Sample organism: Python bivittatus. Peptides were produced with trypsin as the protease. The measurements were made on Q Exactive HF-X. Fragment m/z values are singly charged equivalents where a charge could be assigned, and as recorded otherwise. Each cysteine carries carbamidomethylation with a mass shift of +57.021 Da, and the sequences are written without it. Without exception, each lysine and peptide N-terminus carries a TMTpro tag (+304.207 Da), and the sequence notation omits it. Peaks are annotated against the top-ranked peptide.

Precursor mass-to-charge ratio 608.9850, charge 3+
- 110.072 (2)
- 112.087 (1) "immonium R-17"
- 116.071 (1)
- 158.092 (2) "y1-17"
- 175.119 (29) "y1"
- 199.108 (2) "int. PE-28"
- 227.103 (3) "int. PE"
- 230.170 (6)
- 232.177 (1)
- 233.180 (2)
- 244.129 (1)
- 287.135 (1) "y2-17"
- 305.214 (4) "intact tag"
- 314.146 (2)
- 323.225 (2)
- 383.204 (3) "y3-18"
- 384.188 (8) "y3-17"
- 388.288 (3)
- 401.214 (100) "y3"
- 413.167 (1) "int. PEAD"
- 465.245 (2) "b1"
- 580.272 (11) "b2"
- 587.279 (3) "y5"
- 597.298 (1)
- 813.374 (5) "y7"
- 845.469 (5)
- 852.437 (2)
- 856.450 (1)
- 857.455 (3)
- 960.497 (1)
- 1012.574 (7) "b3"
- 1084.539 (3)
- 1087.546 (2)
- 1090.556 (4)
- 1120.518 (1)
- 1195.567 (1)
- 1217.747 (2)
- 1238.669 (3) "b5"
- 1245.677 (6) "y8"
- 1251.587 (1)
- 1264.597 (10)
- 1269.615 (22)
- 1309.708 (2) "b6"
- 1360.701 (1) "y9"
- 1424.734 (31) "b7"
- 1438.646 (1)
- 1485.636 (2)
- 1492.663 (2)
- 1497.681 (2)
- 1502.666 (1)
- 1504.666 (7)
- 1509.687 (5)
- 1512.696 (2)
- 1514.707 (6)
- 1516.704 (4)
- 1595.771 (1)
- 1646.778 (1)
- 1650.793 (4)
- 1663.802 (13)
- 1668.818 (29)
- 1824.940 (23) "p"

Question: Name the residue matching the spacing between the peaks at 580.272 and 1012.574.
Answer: Taking the difference yields 432.302, in agreement with lysine (K) with a TMTpro tag, residue mass 432.302.

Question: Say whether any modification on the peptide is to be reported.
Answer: No, there is none to report.

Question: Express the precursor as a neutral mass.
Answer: Multiplying (m/z − 1.00728) by 3 gives a neutral mass of 1823.933 Da.

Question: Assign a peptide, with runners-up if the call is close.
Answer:
1) CDKPEADPER - secure, 99%

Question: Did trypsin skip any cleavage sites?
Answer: The peptide contains none.